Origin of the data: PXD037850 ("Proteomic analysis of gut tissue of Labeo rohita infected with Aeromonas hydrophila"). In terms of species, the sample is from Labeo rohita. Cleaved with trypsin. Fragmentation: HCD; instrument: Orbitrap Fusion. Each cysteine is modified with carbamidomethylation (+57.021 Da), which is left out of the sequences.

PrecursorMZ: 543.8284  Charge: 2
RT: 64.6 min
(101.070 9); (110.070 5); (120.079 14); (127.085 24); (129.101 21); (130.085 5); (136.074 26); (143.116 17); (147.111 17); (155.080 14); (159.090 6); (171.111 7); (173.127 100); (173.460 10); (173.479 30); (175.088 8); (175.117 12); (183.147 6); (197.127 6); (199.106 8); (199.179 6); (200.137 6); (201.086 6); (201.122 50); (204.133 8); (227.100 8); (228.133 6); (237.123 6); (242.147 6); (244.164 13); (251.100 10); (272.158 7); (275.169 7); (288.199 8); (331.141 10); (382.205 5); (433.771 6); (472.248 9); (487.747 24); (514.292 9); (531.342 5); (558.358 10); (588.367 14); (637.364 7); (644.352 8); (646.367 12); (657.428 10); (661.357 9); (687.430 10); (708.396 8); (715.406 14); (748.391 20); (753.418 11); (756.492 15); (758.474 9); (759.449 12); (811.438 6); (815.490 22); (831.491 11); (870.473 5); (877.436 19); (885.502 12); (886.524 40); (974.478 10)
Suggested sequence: SLAGAVSLLQK, 99%
Mods: none | Elemental formula: C48H87N13O15 | Calculated monoisotopic mass: 1085.6445 Da | Precursor mass error: -2.0 ppm | Matched intensity: 40% | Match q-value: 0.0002 | Measured neutral mass: 1085.642 Da
Peak labels: a2 = 173.13; b2 = 201.12; y9 = 886.52; y8 = 815.49; y1-H2O = 129.10; y1 = 147.11; y5 = 588.37; a3 = 244.16; y6 = 687.43; imm Q = 101.07; y7 = 758.47; b3 = 272.16; y2 = 275.17; internal GAV = 228.13; internal LAG = 242.15; y1-NH3 = 130.09; b5-H2O = 382.21